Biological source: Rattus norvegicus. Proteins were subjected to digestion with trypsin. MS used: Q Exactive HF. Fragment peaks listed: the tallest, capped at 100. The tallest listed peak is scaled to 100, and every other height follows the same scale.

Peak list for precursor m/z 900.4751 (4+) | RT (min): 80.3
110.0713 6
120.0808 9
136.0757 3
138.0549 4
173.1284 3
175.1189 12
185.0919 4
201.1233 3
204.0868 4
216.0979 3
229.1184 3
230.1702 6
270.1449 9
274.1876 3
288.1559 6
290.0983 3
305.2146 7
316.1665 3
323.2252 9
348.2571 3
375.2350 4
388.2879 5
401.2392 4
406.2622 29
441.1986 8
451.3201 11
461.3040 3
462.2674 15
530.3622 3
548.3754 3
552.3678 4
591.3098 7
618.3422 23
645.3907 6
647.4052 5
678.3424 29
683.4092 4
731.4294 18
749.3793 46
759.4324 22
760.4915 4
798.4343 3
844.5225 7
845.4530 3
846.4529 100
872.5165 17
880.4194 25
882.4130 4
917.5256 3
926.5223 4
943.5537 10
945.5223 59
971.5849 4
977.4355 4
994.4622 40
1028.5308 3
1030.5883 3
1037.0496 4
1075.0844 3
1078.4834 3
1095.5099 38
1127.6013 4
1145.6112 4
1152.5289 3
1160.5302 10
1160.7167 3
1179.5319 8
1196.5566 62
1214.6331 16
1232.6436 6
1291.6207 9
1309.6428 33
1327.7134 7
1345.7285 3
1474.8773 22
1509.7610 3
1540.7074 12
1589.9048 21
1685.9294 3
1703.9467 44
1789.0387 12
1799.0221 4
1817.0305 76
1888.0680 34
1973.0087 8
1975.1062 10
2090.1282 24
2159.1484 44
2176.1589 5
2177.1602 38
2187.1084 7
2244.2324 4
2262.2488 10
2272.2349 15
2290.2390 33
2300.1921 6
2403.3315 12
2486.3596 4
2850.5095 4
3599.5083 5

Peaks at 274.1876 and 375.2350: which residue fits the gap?
The difference is 101.0474, which corresponds to threonine (T), residue mass 101.0477.

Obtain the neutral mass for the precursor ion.
Neutral mass = 4 × (m/z − 1.00728) = 3597.871 Da.

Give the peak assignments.
175.1189: y1 +R; 274.1876: y2 +V; 375.2350: y3 +T; 462.2674: y4 +S; 591.3098: y5 +E; 678.3424: y6 +S; 749.3793: y7 +A; 880.4194: y8 +M; 994.4622: y9 +N; 1095.5099: y10 +T; 1196.5566: y11 +T; 1309.6428: y12 +L; 1509.7610: y14 +SL; 406.2622: b1 +[+304.2071]-T; 618.3422: b3 +PD; 731.4294: b4 +L; 846.4529: b5 +D; 945.5223: b6 +V; 1474.8773: b8 +PK[+304.2071]; 1589.9048: b9 +D; 1703.9467: b10 +N; 1817.0305: b11 +I; 1888.0680: b12 +A; 1975.1062: b13 +S; 2090.1282: b14 +D; 2177.1602: b15 +S; 2290.2390: b16 +L; 2403.3315: b17 +L; 2850.5095: b21; 977.4355: y9-NH3; 1078.4834: y10-NH3; 1179.5319: y11-NH3; 1291.6207: y12-H2O; 1685.9294: b10-H2O; 1799.0221: b11-H2O; 1037.0496: b14-NH3^2+; 2159.1484: b15-H2O; 2272.2349: b16-H2O; 2486.3596: b18-H2O; 917.5256: a6; 1789.0387: a11; 2262.2488: a16; 173.1284: int(SL-CO); 201.1233: int(SL); 216.0979: int(TN); 229.1184: int(DL); 270.1449: int(STV-H2O); 288.1559: int(STV); 290.0983: int(SDS); 441.1986: int(PDLD); 530.3622: int(PK[+304.2071]); 645.3907: int(PK[+304.2071]D); 759.4324: int(PK[+304.2071]DN); 872.5165: int(PK[+304.2071]DNI); 943.5537: int(PK[+304.2071]DNIA); 305.2146: intact tag

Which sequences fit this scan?
[+304.2071]-TPDLDVPK[+304.2071]DNIASDSLLTTNMASESTVR
Est. probability: 0.99